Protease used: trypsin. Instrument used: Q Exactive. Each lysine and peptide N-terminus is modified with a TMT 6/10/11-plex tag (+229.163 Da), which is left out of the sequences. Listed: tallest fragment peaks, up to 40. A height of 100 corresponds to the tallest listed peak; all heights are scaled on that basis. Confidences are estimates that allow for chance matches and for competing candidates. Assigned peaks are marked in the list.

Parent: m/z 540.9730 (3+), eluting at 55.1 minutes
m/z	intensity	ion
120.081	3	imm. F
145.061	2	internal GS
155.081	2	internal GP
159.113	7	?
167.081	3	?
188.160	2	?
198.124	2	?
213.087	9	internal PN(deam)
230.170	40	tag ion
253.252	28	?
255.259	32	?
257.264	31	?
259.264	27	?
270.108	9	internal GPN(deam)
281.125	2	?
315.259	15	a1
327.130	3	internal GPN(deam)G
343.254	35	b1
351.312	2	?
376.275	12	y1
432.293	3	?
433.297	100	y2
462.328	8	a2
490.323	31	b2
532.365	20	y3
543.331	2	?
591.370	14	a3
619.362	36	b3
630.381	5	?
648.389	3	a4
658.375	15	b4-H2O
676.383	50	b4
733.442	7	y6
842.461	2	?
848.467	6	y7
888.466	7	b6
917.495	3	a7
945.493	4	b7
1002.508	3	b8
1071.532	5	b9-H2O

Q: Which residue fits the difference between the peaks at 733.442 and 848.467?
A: The residue matching the gap of 115.025 is asparagine (N) with deamidation, residue mass 115.027.

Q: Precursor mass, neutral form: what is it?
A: The neutral mass is 1619.897 Da, from (m/z − 1.00728) × 3.

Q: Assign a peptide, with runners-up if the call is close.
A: LFEGPN(deam)GGSVGK
Estimated confidence: almost certain
Other possibilities: n/a

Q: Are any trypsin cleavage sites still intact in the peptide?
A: Count: 0.